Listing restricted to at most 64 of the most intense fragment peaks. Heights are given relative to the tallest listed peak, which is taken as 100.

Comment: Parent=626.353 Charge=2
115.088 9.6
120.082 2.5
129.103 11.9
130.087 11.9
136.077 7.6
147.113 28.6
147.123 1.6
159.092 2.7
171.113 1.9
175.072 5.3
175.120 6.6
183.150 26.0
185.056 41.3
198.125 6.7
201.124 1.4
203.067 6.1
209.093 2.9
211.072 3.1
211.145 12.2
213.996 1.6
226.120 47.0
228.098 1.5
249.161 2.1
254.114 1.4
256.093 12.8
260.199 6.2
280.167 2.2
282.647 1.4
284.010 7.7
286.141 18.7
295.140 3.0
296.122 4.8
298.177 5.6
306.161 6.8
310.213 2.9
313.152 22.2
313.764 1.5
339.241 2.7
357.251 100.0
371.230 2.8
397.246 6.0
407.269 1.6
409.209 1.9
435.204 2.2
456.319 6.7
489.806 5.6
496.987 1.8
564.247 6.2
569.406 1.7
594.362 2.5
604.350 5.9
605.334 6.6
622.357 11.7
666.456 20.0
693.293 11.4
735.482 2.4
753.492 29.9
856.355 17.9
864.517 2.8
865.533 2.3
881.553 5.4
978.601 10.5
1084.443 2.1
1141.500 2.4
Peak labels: 147.113 (y1 +K), 260.199 (y2 +I), 357.251 (y3 +P), 456.319 (y4 +V), 569.406 (y5 +L), 666.456 (y6 +P), 753.492 (y7 +S), 881.553 (y8 +Q), 978.601 (y9 +P), 489.806 (y9²⁺), 203.067 (b2 +DS), 129.103 (y1-H2O), 130.087 (y1-NH3), 339.241 (y3-H2O), 735.482 (y7-H2O), 864.517 (y8-NH3), 185.056 (b2-H2O), 256.093 (b3-H2O), 175.072 (a2), 183.150 (int. PL-CO), 198.125 (int. PQ-CO), 211.145 (int. PL), 226.120 (int. PQ), 280.167 (int. SPL-H2O), 295.140 (int. PQS-H2O), 298.177 (int. SPL), 310.213 (int. PLV), 313.152 (int. PQS), 397.246 (int. SPLV), 407.269 (int. PLVP), 622.357 (int. PQSPLV)
Candidate sequences:
1) DSAPQSPLVPIK, probability 99%
Elemental formula: C56H94N14O18 | Calculated monoisotopic mass: 1250.6871 Da | Explained intensity: 75% | Source protein: Cyclic AMP-responsive element-binding protein 3-like protein 1 (CREB3L1, Q96BA8) | Residues: 93-104 | Protein's organism: Homo sapiens | Precursor neutral mass: 1250.691 Da

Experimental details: Derived from Homo sapiens. These are HCD spectra.